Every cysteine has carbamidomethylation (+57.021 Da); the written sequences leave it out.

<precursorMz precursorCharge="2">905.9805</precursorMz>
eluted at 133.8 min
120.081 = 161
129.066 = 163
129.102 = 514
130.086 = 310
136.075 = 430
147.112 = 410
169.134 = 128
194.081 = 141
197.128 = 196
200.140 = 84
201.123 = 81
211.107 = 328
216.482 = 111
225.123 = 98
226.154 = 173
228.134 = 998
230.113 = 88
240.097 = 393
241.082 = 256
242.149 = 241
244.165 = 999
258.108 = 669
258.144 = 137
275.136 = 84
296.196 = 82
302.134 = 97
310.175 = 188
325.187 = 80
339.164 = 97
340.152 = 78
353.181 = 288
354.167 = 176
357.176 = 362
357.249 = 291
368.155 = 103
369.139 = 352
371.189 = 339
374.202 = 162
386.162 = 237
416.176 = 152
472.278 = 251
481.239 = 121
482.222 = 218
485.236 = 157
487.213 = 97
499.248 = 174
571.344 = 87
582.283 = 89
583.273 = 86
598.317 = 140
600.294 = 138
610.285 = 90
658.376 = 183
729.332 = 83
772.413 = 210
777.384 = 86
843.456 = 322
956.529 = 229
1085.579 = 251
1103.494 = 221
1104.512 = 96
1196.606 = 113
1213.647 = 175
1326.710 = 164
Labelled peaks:
147.11	y1
244.17	y2
357.25	y3
472.28	y4
571.34	y5
658.38	y6
772.41	y7
843.46	y8
1085.58	y10
1213.65	y11
228.13	b2
357.18	b3
485.24	b4
598.32	b5
129.10	y1-18
130.09	y1-17
226.15	y2-18
1196.61	y11-17
211.11	b2-17
339.16	b3-18
340.15	b3-17
200.14	a2
230.11	internal QE-28
240.10	internal QE-18
242.15	internal QL
258.11	internal QE
302.13	internal SVD
353.18	internal EQL-18
371.19	internal EQL
416.18	internal NSVD
499.25	internal QEQL
Candidates:
1. VQEQLQELANSVDLPK (near certain, 99%)
PTMs: none; Precursor error: -0.4 ppm; Cleavages seen: 13 of 15; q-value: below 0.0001; Taxon: Proteus mirabilis; Measured neutral mass: 1809.946 Da

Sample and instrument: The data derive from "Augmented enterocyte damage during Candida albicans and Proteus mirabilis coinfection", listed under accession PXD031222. The study's record names Candida albicans and Proteus mirabilis HI4320. Sample details: strain: HI4320; medium: KBM cell culture medium; treatment: none (unconditioned medium); time: 5 h. Protease for the digest: trypsin. Instrument: Q Exactive HF.